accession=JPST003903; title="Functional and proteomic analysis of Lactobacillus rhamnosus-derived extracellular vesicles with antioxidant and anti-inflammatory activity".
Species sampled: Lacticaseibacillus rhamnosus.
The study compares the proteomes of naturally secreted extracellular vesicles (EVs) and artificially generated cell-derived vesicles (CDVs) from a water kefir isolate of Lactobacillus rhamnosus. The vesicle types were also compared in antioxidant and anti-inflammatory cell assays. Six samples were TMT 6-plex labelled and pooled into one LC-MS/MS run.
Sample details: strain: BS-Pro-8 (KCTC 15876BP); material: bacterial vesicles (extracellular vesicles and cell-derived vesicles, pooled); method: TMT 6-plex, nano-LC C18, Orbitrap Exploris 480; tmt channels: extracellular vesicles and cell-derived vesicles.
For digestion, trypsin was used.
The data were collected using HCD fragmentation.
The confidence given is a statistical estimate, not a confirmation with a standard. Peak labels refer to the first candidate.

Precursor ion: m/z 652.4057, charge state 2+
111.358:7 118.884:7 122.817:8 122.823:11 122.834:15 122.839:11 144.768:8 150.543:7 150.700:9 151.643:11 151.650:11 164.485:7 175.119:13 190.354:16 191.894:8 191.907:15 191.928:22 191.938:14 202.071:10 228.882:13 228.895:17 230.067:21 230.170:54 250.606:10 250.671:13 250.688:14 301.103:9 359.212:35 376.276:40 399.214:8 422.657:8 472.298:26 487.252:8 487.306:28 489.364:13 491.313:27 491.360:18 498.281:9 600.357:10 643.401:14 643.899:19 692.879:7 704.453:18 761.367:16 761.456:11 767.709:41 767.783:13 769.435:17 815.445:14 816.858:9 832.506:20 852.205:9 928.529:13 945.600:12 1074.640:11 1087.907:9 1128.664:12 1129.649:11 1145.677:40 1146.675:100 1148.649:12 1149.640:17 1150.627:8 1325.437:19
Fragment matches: 376.276 y1 | 489.364 y2 | 704.453 y4 | 832.506 y5 | 945.600 y6 | 359.212 b1 | 472.298 b2 | 600.357 b3 | 815.445 b5 | 928.529 b6 | 643.401 precursor-H2O^2+ | 643.899 precursor-NH3^2+ | 230.170 cleaved tag
Proposed sequence: [TMT6plex]-EIQSQLK[TMT6plex]
Confidence in the match: good, 95%
Modifications: a TMT 6/10/11-plex tag on the N-terminus and a TMT 6/10/11-plex tag on K7 | Calculated mass: 1302.7913 Da | Share of listed intensity explained: 27% | From protein: Polyphosphate kinase (ppk, A0A508YH37) | Location: 250-256 | Taxon: Lacticaseibacillus rhamnosus | Observed mass: 1302.797 Da | Order not shown by the fragments: S4-Q5